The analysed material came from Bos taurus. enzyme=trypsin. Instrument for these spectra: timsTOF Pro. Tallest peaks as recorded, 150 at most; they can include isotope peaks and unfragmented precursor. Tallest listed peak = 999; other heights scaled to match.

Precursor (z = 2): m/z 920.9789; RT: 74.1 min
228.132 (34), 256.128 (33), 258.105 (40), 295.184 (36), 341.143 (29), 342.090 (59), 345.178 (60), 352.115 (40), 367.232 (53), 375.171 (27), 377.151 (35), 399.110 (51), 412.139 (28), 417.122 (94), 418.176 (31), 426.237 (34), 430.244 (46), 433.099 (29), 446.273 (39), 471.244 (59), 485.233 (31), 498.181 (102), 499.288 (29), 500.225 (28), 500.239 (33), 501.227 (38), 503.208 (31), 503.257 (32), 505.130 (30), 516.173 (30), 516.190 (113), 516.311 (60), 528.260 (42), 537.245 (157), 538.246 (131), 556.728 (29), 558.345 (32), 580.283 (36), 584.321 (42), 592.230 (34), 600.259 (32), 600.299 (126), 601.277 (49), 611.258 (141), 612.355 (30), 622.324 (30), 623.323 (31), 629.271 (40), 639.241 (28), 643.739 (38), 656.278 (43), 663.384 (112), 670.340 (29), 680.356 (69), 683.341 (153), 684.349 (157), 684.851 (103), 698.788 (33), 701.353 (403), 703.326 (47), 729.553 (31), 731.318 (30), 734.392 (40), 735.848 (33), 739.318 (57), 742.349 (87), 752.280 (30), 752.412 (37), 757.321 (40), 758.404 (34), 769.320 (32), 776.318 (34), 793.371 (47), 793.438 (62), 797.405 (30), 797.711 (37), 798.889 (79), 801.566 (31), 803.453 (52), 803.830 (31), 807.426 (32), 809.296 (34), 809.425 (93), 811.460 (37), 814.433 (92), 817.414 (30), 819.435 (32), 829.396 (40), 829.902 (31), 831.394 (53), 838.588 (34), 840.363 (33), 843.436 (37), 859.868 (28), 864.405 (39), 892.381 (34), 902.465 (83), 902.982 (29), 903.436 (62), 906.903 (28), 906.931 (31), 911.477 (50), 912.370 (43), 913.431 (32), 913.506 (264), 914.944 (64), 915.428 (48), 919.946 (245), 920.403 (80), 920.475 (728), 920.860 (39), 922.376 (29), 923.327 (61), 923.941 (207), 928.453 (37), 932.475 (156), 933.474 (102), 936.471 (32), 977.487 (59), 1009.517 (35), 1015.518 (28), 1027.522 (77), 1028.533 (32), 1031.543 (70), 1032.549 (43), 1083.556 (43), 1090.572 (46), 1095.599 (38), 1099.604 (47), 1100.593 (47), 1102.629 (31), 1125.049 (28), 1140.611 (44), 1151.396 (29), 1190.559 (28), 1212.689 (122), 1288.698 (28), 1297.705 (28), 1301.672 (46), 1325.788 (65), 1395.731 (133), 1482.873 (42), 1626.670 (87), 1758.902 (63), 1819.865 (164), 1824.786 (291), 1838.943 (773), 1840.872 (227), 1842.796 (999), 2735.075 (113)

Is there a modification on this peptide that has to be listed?
No, there is none to report.

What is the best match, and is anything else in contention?
EDDGVILSVVITPNQNK
Match probability: 0.99
Other contenders: none

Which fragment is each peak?
  342.09 b3-H2O+
  399.11 b4-H2O+
  417.12 b4+
  498.18 b5-H2O+
  503.26 y4+
  516.19 b5+
  600.30 y5+
  601.28 a6+
  611.26 b6-H2O+
  629.27 b6+
  663.38 y12++
  683.34 y6-H2O+
  701.35 y6+
  742.35 b7+
  797.41 y7-NH3+
  814.43 y7+
  829.40 b8+
  913.51 y8+
  928.45 b9+
  1009.52 b10-H2O+
  1027.52 b10+
  1028.53 b10+ isotope
  1099.60 y10+
  1140.61 b11+
  1212.69 y11+
  1325.79 y12+

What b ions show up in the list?
b4, b5, b6, b7, b8, b9, b10 and b11.

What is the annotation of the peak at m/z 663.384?
The ion y12++ accounts for m/z 663.384: the last 12 residues (ILSVVITPNQNK), charge 2+.

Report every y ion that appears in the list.
y4, y5, y6, y7, y8, y10, y11 and y12.